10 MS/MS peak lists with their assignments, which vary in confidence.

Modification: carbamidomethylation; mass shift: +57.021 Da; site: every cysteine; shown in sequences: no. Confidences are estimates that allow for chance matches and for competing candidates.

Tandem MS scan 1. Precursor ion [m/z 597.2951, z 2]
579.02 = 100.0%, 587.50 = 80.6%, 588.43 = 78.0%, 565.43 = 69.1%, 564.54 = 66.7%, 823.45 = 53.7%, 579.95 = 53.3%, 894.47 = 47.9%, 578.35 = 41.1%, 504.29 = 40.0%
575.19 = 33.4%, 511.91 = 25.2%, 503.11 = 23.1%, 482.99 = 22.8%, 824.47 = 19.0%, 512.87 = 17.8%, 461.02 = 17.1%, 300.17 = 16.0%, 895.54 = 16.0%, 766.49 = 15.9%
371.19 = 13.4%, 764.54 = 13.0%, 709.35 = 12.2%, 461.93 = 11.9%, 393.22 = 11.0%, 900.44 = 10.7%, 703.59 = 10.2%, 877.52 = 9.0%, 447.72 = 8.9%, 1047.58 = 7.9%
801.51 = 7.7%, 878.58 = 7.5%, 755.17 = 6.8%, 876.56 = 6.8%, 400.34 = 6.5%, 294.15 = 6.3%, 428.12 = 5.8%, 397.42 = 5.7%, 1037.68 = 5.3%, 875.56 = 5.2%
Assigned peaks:
294.15: y2
393.22: y3
709.35: y6
766.49: y7
823.45: y8
894.47: y9
447.72: y9^2+
300.17: b3
371.19: b4
428.12: b5
801.51: b9
900.44: b10
1047.58: b11
876.56: y9-18
877.52: y9-17
400.34: a5
504.29: y10^2+ or y4-17
824.47: y8 M+1
895.54: y9 M+1
Leading candidate: DAIAGGSTQVM[+15.9949]K, 99%

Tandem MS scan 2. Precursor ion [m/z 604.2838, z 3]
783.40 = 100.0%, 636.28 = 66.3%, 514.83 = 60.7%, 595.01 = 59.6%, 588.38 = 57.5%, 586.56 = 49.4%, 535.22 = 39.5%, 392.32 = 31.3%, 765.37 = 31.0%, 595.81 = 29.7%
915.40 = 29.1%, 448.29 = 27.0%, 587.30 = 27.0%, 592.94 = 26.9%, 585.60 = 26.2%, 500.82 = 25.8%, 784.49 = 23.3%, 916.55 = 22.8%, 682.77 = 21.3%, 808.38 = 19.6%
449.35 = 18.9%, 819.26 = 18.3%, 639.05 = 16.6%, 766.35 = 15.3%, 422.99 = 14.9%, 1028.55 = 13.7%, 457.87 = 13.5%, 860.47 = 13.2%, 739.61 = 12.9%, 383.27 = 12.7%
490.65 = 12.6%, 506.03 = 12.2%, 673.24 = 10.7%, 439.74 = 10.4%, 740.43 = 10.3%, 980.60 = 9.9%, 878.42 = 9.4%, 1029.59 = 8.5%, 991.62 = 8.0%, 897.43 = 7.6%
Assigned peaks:
448.29: y4
535.22: y5
636.28: y6
783.40: y7
392.32: y7^2+
585.60: y16^3+
422.99: b8^2+
915.40: b9
1028.55: b10
514.83: b10^2+
588.38: b11^2+
639.05: b12^2+
878.42: y8-18
439.74: y8-18^2+
897.43: b9-18
587.30: a6
784.49: y7 M+1
1029.59: b10 M+1
Leading candidate: GHASYVNDAIFTSDGTR, 99%

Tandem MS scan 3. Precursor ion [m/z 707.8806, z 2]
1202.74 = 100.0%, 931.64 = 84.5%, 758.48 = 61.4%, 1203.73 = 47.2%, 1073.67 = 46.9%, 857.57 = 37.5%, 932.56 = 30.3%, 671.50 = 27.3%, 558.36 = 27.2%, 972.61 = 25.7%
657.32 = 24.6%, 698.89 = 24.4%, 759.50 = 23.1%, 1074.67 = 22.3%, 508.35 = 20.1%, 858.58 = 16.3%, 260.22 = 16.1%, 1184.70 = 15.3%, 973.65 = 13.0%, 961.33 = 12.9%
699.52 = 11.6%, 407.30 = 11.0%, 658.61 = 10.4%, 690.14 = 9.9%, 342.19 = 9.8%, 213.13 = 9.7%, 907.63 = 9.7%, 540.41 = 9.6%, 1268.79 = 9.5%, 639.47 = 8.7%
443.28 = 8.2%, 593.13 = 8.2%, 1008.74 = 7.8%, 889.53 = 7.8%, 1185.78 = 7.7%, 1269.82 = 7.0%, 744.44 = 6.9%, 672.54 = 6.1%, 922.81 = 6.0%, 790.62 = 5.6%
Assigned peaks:
260.22: y2
407.30: y3
508.35: y4
671.50: y5
758.48: y6
857.57: y7
972.61: y8
1073.67: y9
1202.74: y10
658.61: y11^2+
213.13: b2
342.19: b3
443.28: b4
558.36: b5
657.32: b6
744.44: b7
907.63: b8
1008.74: b9
1268.79: b11
1184.70: y10-18
540.41: b5-18
639.47: b6-18
889.53: b8-18
698.89: prec-18^2+
672.54: y5 M+1
759.50: y6 M+1
858.58: y7 M+1
973.65: y8 M+1
1074.67: y9 M+1
1185.78: y10-18 M+1
1203.73: y10 M+1
1269.82: b11 M+1
Leading candidate: VIETDVSYTFIK, 99%

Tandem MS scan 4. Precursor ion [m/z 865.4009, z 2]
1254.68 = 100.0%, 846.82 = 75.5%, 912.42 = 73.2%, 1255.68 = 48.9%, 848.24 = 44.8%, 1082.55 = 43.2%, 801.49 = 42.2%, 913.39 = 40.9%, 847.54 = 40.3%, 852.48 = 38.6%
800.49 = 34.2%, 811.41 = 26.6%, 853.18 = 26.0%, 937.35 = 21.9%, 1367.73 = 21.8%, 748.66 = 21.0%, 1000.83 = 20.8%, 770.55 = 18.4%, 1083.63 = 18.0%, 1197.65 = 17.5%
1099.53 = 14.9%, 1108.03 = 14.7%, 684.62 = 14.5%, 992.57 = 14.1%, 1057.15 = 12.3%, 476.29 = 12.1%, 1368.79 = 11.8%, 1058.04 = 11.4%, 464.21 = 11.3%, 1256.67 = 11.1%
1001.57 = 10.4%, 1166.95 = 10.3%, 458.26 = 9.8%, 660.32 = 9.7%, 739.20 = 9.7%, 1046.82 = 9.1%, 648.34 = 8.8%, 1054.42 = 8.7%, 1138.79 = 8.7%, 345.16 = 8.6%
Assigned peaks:
811.41: y7
912.42: y8
1082.55: y10
1197.65: y11
1254.68: y12
1367.73: y13
684.62: y13^2+
748.66: y15^2+
476.29: b5
648.34: b7
345.16: b4-18
458.26: b5-18
800.49: b9-18
913.39: y8 M+1
1083.63: y10 M+1
1255.68: y12 M+1
1368.79: y13 M+1
Leading candidate: SFGAIGDGITDDTDAFK, 90%

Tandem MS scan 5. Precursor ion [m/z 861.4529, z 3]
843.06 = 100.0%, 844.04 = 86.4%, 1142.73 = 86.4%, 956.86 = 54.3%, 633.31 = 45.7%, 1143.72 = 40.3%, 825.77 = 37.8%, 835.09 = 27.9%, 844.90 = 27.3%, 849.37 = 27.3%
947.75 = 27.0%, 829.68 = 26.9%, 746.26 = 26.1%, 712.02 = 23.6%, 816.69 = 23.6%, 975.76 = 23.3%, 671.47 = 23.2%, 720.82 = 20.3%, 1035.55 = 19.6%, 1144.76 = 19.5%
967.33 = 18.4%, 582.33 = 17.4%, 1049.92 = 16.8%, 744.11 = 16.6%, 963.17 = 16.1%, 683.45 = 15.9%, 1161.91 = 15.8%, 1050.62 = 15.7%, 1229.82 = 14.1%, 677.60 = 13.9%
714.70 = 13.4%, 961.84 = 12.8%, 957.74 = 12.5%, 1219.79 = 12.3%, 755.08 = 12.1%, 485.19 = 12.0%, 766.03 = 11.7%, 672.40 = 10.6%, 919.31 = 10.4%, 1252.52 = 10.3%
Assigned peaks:
633.31: y6
746.26: y7
1142.73: y11
1229.82: y12
956.86: y19^2+
1049.92: y20^2+
485.19: b4
671.47: b5
1252.52: b11
677.60: b12^2+
720.82: b13^2+
919.31: b17^2+
975.76: b18^2+
712.02: b13-18^2+
1161.91: b22^2+ or y22-18^2+
672.40: b5 M+1
1143.72: y11 M+1
Leading candidate: NKELWPNLAADTSPDALLSTLANK, 90%

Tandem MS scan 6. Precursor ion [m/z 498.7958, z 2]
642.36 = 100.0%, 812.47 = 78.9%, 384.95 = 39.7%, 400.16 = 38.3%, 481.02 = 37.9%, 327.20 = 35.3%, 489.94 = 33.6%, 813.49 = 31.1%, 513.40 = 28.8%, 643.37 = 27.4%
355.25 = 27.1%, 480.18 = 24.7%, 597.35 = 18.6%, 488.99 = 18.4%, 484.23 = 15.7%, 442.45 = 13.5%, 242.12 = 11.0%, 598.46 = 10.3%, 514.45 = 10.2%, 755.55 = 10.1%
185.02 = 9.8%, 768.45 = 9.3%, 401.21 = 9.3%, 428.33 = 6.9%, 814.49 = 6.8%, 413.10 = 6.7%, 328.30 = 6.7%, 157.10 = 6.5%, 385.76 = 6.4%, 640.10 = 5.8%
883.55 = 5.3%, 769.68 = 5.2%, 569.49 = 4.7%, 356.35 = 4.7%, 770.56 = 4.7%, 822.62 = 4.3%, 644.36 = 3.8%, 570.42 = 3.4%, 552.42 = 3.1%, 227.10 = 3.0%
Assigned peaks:
400.16: y3
513.40: y4
642.36: y5
755.55: y6
812.47: y7
883.55: y8
442.45: y8^2+
185.02: b2
242.12: b3
355.25: b4
484.23: b5
597.35: b6
822.62: b8
489.94: prec-18^2+
356.35: b4 M+1
401.21: y3 M+1
514.45: y4 M+1
643.37: y5 M+1
813.49: y7 M+1
Leading candidate: IAGIELPQR, 99%

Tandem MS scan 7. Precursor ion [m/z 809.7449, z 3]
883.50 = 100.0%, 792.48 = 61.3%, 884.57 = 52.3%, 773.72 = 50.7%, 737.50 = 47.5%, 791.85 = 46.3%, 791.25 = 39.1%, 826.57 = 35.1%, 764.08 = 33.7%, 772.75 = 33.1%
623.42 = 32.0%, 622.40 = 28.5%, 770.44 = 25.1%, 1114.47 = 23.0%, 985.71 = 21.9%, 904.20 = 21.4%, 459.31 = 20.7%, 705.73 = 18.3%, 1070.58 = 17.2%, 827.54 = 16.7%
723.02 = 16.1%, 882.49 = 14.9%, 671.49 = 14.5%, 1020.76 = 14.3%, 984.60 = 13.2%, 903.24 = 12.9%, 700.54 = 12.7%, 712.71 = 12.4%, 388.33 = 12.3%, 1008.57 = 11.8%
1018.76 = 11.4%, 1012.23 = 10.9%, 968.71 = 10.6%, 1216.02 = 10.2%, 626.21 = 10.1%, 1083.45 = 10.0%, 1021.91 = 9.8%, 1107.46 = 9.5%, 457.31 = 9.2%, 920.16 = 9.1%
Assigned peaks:
388.33: y3
459.31: y4
622.40: y5
826.57: y7
903.24: y17^2+
1114.47: y21^2+
623.42: b6
770.44: b7
984.60: b9
1020.76: b20^2+
792.48: b16-18^2+
764.08: b15-18^2+ or y15-18^2+
772.75: y15^2+ or b15^2+
883.50: y8 or b8
827.54: y7 M+1
Leading candidate: ISPDPIFLTTDASSVGGFYAVNR, 90%

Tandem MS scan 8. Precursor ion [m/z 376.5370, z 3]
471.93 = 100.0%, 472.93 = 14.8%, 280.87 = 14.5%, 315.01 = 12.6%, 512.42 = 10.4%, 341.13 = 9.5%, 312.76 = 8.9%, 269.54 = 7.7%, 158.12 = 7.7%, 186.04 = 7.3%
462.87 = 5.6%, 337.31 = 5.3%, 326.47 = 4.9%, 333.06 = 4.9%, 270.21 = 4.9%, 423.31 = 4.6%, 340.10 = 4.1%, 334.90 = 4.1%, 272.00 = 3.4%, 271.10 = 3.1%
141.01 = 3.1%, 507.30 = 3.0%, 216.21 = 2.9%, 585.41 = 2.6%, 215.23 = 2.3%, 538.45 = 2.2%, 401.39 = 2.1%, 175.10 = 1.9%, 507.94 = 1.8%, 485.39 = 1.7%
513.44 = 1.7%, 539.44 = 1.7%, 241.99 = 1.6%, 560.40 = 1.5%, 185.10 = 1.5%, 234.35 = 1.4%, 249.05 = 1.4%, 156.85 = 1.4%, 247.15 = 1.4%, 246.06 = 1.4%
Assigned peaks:
280.87: y4^2+
337.31: y5^2+
423.31: y7^2+
471.93: y8^2+
315.01: y8^3+
507.30: y9^2+
186.04: b2
Leading candidate: NAPTAITFHR, 99%

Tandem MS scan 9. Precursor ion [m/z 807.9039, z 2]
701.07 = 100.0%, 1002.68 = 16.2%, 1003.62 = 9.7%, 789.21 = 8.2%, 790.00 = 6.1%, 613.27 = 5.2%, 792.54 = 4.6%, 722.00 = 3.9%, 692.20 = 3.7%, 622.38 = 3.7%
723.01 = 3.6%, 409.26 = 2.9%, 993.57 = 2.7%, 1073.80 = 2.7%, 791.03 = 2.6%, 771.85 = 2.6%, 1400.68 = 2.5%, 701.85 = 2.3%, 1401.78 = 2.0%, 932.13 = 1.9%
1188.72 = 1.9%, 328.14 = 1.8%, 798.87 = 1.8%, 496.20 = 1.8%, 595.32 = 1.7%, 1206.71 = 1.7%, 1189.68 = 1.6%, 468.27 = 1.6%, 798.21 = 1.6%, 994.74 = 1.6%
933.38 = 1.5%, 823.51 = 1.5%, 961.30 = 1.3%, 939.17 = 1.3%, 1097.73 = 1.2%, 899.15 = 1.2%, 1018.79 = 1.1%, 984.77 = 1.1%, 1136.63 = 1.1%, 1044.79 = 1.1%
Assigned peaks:
622.38: y5
792.54: y7
1002.68: y9
1073.80: y10
1400.68: y13
701.07: y13^2+
613.27: b6
993.57: b10
1206.71: b12
595.32: b6-18
994.74: b10 M+1
1003.62: y9 M+1
1401.78: y13 M+1
Leading candidate: DVPDDAPLGLNVFDK, 99%

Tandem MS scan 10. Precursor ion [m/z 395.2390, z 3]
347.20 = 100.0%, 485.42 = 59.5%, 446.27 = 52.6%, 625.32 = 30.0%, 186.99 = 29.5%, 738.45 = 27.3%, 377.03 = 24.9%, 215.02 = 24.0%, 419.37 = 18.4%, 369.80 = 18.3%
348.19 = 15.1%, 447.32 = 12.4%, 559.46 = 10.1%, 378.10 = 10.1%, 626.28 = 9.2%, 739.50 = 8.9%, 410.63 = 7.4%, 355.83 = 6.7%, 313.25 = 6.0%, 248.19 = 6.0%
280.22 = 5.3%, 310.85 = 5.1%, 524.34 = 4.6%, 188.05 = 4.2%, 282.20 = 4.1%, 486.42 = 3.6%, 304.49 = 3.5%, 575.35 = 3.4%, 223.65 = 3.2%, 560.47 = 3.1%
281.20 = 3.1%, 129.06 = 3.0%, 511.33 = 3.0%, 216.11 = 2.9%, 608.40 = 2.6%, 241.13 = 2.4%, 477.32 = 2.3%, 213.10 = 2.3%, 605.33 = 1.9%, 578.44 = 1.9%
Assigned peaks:
248.19: y2
347.20: y3
446.27: y4
223.65: y4^2+
559.46: y5
280.22: y5^2+
485.42: y9^2+
215.02: b2
511.33: b5
625.32: b6
313.25: b6^2+
738.45: b7
369.80: b7^2+
419.37: b8^2+
129.06: y1-18
447.32: y4 M+1
560.47: y5 M+1
626.28: b6 M+1
739.50: b7 M+1
Leading candidate: DVKPANIVVTK, 50%; or DVKPANLVVTK, 50%
Leucine and isoleucine cannot be told apart here.

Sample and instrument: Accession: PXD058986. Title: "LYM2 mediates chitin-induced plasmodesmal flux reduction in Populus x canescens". This one is from Populus tremula x Populus alba. The proteins were cleaved with trypsin. Instrument = LTQ Orbitrap Velos. The fragment scans are low resolution (about ±0.5 m/z).